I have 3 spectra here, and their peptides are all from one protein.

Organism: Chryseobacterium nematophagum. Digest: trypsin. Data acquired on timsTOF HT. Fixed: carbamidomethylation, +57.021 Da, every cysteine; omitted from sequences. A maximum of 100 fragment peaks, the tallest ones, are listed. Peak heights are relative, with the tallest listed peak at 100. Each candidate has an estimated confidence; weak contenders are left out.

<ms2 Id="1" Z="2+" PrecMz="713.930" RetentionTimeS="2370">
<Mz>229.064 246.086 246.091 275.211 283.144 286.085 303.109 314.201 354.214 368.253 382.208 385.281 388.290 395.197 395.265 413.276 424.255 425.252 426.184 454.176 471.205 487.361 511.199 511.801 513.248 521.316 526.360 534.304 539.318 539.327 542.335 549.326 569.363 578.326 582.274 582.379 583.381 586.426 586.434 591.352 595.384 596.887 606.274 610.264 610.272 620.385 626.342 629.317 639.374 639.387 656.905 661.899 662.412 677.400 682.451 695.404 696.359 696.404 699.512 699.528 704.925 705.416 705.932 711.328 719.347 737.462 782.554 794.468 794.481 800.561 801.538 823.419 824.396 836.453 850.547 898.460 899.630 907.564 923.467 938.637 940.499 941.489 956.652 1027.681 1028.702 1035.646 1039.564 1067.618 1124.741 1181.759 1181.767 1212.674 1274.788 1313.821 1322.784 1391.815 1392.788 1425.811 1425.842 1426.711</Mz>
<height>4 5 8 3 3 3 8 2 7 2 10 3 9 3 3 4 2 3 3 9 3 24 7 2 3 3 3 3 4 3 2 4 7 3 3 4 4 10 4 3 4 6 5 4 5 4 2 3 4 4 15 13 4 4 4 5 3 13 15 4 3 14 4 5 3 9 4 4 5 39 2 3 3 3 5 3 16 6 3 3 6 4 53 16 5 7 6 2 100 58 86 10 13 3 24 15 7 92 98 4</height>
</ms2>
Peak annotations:
ion	m/z
b(2)-NH3	229.064
b(2)	246.091
y(2)	275.211
b(3)-NH3	286.085
b(3)	303.109
y(3)	388.290
internal VTLV	413.276
b(5)-NH3	454.176
b(5)	471.205
y(4)	487.361
b(6)-NH3	511.199
internal PAGVTL	539.318
y(12)-H2O 2+	582.379
y(5)	586.426
b(7)-NH3	610.264
y(13) 2+	656.905
y(6)	699.512
prec-H2O 2+	704.925
prec-NH3 2+	705.416
y(7)-H2O	782.554
y(7)	800.561
b(9)-H2O	823.419
b(9)-NH3	824.396
y(8)	899.630
b(10)-NH3	923.467
y(9)-H2O	938.637
b(10)	940.499
y(9)	956.652
y(10)	1027.681
b(11)	1039.564
y(11)	1124.741
y(12)	1181.759
Likeliest peptide: NMGPAGVTLVVIKK - 0.99

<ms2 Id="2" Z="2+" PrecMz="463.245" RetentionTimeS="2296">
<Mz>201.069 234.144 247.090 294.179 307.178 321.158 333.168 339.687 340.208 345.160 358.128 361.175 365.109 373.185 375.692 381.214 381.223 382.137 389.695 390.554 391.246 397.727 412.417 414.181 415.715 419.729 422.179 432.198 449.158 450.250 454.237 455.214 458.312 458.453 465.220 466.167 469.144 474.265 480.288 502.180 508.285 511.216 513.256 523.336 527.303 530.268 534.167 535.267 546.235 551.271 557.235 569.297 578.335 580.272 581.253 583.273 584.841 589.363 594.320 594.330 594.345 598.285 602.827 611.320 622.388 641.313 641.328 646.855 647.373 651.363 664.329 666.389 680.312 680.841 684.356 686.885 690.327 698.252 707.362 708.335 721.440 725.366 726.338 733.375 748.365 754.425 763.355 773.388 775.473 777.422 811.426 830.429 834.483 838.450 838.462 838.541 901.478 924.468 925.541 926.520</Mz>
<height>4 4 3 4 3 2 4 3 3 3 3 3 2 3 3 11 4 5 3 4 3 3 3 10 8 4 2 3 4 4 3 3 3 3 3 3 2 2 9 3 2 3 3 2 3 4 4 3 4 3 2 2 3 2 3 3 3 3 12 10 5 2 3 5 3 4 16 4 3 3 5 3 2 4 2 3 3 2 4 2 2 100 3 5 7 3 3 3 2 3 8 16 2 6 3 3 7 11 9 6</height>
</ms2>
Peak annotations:
ion	m/z
y(2)	294.179
internal MNV	345.160
y(3)	381.214
y(7) 2+	419.729
prec-H2O 2+	454.237
y(5)	594.320
y(6)-H2O	707.362
y(6)-NH3	708.335
y(6)	725.366
y(7)	838.450
Likeliest peptide: SLMNVSFK - 0.99

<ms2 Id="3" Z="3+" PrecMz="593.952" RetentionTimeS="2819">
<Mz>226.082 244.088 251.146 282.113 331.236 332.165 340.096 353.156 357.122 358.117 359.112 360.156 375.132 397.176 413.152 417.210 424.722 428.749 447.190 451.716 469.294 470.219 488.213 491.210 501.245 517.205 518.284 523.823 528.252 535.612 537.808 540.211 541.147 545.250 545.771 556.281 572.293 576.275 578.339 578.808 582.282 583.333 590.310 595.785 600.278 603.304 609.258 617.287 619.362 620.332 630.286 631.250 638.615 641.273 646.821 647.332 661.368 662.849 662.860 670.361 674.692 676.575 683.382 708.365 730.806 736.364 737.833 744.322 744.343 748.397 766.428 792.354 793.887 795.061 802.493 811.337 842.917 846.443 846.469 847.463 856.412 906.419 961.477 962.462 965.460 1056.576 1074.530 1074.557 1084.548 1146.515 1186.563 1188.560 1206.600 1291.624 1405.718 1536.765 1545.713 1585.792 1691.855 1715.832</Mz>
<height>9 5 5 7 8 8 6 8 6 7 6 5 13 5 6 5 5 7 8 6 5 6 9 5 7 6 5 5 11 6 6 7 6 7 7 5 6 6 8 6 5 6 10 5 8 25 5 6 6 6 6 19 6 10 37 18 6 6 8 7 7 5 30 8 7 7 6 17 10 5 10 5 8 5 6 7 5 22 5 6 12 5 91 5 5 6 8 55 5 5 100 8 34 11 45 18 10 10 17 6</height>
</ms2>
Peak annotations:
ion	m/z
b(2)-H2O	226.082
y(3)	331.236
internal MLS	332.165
internal SQH	353.156
b(3)-H2O	357.122
b(3)	375.132
internal SMLD	447.190
b(4)	488.213
y(10) 2+	603.304
y(11) 2+	646.821
y(6)	683.382
y(7)	846.443
y(8)	961.477
y(9)	1074.557
y(10)-NH3	1188.560
y(12)	1405.718
y(13)	1536.765
Likeliest peptide: ENMLSMLDYSQHIAK - 0.99

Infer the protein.
Phosphoserine aminotransferase (serC, A0A3M7LCU4).

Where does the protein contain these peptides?
NMGPAGVTLVVIKK (194-207), ENMLSMLDYSQHIAK (216-230), SLMNVSFK (292-299).

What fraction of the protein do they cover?
They account for 37 of the protein's 354 residues (10%).